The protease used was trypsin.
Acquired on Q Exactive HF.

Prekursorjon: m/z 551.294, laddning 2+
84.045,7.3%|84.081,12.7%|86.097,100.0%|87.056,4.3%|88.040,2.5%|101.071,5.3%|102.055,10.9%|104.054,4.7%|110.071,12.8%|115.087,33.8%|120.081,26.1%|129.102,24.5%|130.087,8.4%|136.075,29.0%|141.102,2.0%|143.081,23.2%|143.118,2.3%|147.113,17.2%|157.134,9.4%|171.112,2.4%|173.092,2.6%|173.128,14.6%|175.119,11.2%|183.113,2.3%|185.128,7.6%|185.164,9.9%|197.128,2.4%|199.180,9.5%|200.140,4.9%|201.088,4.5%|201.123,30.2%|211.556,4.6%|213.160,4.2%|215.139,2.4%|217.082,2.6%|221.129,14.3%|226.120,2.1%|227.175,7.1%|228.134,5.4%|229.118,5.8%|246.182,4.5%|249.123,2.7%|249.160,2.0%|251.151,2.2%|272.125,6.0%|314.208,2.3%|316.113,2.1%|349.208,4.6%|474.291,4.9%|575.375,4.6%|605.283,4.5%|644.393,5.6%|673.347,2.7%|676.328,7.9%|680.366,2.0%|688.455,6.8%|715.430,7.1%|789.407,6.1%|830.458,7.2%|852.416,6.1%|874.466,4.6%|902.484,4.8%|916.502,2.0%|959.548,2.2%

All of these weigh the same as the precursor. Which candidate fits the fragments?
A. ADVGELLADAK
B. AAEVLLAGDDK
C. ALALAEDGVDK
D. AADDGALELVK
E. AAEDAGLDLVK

Choice E, AAEDAGLDLVK. The number of matched b and y ions is 1 for A, 4 for B, 2 for C, 3 for D and 8 for E.

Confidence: almost certain
Assigned peaks: {"y1": 147.11, "y2": 246.18, "y4": 474.29, "y6": 644.39, "y7": 715.43, "y8": 830.46, "b2": 143.08, "b3": 272.13, "y1-H2O": 129.10, "y1-NH3": 130.09, "a2": 115.09, "int(AED)": 316.11, "imm(E-H2O)": 84.05, "imm(K-NH3)": 84.08, "imm(L/I)": 86.10, "imm(D)": 88.04, "imm(E)": 102.06}